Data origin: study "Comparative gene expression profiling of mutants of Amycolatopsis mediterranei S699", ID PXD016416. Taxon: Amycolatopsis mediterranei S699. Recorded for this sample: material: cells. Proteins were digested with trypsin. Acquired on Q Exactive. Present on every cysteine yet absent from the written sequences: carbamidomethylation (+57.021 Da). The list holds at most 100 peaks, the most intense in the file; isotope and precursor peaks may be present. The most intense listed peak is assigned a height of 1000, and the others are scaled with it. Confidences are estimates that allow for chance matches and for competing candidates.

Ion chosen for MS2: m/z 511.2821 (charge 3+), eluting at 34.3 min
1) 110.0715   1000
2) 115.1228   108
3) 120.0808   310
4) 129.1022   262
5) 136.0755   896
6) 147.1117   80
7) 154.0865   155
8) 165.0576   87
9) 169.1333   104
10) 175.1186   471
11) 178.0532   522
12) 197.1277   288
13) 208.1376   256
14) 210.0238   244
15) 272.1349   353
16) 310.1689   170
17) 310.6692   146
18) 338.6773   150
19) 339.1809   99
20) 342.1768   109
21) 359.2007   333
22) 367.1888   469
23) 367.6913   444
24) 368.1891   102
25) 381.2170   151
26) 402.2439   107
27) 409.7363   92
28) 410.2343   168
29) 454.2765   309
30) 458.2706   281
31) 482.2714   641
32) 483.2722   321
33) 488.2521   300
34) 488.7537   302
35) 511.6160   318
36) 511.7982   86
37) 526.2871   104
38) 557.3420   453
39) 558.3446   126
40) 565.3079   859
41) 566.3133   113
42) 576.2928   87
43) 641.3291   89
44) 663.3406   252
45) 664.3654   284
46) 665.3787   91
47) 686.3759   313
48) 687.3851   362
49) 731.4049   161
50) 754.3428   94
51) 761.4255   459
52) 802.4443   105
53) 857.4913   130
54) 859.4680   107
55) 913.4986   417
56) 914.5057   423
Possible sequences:
1. RDPIHGGLEVVPSR (confidence 99%)
Modified residues: none | Formula: C66H110N22O20 | Calculated monoisotopic mass: 1530.8267 Da | Error: -1.4 ppm | Intensity explained: 52% | Bond coverage: 10 of 13 | Organism: Amycolatopsis mediterranei | Measured neutral mass: 1530.824 Da
Peak annotations: 110.0715 [imm(H)]; 169.1333 [int(VP-CO)]; 175.1186 [y1]; 197.1277 [int(VP)]; 272.1349 [b2]; 310.1689 [b5^2]; 338.6773 [b6^2]; 339.1809 [b6^2+i]; 342.1768 [y3-NH3]; 359.2007 [y3]; 367.1888 [b7^2]; 367.6913 [b7^2+i]; 368.1891 [b7^2+2i]; 454.2765 [a4]; 458.2706 [y4]; 482.2714 [b4]; 483.2722 [b4+i]; 488.2521 [b9^2]; 488.7537 [b9^2+i]; 557.3420 [y5]; 558.3446 [y5+i]; 686.3759 [y6]; 913.4986 [y9]; 914.5057 [y9+i]